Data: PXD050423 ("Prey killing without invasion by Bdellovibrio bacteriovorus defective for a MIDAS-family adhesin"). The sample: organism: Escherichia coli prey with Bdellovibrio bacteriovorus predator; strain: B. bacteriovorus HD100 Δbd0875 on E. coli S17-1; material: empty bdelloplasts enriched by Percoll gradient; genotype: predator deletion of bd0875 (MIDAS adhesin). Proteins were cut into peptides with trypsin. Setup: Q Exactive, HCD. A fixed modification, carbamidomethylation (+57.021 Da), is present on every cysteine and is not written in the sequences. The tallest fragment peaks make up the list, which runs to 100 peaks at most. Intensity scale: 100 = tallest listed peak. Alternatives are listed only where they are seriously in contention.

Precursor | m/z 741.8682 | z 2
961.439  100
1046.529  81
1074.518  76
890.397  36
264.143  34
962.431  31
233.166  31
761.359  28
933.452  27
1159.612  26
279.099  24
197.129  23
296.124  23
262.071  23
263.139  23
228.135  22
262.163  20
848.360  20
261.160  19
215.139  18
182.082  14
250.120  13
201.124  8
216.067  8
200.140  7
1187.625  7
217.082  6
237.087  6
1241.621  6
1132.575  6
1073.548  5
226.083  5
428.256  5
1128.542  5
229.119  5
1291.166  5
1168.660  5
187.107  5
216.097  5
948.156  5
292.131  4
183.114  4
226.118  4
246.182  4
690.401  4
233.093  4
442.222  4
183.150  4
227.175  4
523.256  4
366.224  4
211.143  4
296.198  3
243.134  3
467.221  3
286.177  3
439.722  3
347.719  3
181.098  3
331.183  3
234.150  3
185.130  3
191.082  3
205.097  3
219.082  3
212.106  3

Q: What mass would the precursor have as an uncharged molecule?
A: With 1.00728 as the proton mass, (m/z − 1.00728) × 2 = 1481.722 Da.

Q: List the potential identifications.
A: IGGDRFDEAIINY (almost certain)

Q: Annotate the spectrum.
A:
182.082: y1
296.124: y2
228.135: b3
761.359: b7
890.397: b8
961.439: b9
1074.518: b10
279.099: y2-NH3
200.140: a3
1046.529: a10

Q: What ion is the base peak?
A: It is b9 at m/z 961.439: the first 9 residues (IGGDRFDEA), charge 1+.

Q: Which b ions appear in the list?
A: b3, b7, b8, b9 and b10.

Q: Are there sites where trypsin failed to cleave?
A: Number missed: 1, directly after R5.